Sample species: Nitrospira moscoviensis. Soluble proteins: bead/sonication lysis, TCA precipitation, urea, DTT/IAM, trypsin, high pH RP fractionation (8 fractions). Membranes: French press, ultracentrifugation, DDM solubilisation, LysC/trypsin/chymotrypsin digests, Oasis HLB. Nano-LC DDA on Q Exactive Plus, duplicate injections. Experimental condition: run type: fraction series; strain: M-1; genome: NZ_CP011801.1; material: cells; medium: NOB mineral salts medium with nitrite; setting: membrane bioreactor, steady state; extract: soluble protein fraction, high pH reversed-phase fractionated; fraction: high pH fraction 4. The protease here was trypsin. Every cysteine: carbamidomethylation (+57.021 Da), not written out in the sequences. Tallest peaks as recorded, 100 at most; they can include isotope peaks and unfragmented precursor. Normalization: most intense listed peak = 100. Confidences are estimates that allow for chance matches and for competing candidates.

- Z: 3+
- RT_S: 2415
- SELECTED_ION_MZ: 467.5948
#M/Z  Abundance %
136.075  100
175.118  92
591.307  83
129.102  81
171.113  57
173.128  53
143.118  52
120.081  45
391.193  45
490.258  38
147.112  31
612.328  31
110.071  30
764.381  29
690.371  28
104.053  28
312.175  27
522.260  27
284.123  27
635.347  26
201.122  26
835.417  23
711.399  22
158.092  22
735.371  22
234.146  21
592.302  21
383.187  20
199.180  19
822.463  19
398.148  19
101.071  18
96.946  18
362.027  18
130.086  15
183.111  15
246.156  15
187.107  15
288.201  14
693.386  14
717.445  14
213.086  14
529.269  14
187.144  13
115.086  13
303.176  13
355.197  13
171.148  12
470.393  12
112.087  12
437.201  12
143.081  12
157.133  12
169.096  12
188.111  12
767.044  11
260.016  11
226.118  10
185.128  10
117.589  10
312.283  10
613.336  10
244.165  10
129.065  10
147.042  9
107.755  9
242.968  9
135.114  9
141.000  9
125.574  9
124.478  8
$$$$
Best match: KSLPDAVVTVTDR (firm)
Modifications: none; Molecular formula: C60H105N17O21; Calculated monoisotopic mass: 1399.7671 Da; Explained intensity: 27%; Cleavages seen: 6 of 12
Peak annotations: 112.087 imm R-NH3, 158.092 y1-NH3, 175.118 y1, 284.123 internal PDA, 383.187 internal PDAV, 391.193 y3, 490.258 y4, 591.307 y5, 612.328 b6, 613.336 b6 isotope, 690.371 y6, 693.386 b7-H2O, 711.399 b7